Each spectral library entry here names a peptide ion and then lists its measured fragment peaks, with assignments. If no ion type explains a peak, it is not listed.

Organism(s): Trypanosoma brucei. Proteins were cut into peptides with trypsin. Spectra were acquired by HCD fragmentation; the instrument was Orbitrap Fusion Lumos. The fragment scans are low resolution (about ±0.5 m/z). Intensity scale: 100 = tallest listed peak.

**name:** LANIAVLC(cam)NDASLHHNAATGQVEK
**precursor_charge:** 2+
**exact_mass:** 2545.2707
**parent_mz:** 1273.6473
M/Z                Relative intensity label
========================================================
299.16             100                b3
983.09             95                 y18++
1965.00            87                 y18
560.35             80                 y5
1054.66            79                 y10
1966.00            70                 y18 isotope
582.41             69                 b6
1851.95            65                 y17
483.30             60                 b5
565.38             58                 b6-NH3
1264.53            54                 p-H2O++
917.54             53                 y9
412.24             47                 b4
661.33             46                 y6
1032.59            44                 y19++
1691.89            41                 y16
1191.71            41                 y11
561.29             34                 y5 isotope
1853.01            34                 y17 isotope
1462.85            33                 y14
732.26             31                 y7 or y14++
1391.86            31                 y13
803.46             29                 y8
503.24             27                 y4
185.18             26                 b2
926.54             26                 y17++
466.30             25                 b5-NH3
1055.54            25                 y10 isotope
1304.63            24                 y12
375.22             23                 y3
Estimated confidence: 0.99

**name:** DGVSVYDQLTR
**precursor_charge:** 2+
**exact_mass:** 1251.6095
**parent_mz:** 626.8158
M/Z                Relative intensity label
========================================================
981.55             100                y8
795.50             88                 y6
517.34             54                 y4
982.57             52                 y8 isotope
175.14             43                 y1
341.19             41                 b4-H2O
796.47             36                 y6 isotope
894.50             33                 y7
136.15             33                 imm(Y)
632.41             30                 y5
244.16             27                 a3
272.16             25                 b3
173.10             25                 b2
518.30             14                 y4 isotope
895.52             14                 y7 isotope
359.17             13                 b4
276.23             13                 y2
389.24             12                 y3
157.14             11                 y1-H2O
259.20             9                  y2-NH3
Estimated confidence: 0.99

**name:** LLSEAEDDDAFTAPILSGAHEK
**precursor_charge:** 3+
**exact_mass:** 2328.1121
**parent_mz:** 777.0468
M/Z                Relative intensity label
========================================================
951.63             100                y9
199.28             60                 a2
952.61             46                 y9 isotope
741.48             43                 y7
628.43             36                 y6
1123.67            28                 y11
227.30             26                 b2
1022.65            24                 y10
413.32             23                 y3
1124.66            18                 y11 isotope
988.54             18                 b9
476.34             17                 y9++
541.39             17                 y5
629.36             16                 y6 isotope
854.54             16                 y8
742.46             15                 y7 isotope
1270.73            14                 y12
1023.63            12                 y10 isotope
1271.74            9                  y12 isotope
933.60             9                  y9-H2O
758.43             9                  b7
723.50             9                  y7-H2O
314.29             8                  b3
395.30             8                  y3-H2O
1059.54            8                  b10
276.26             8                  y2
643.45             8                  b6
484.33             8                  y4
Estimated confidence: 0.99

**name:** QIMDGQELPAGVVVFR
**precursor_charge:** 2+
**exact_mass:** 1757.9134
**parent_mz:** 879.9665
M/Z                Relative intensity label
========================================================
844.57             100                y8
845.54             43                 y8 isotope
214.18             34                 a2
870.71             31                 p-H2O++
1517.84            31                 y14
1086.71            27                 y10
1271.81            27                 y12
175.18             23                 y1
957.69             23                 y9
1386.86            23                 y13
1087.60            17                 y10 isotope
421.25             17                 y3
242.14             17                 b2
958.66             16                 y9 isotope
1518.83            15                 y14 isotope
1387.79            15                 y13 isotope
471.21             13                 b4-NH3
Estimated confidence: 0.98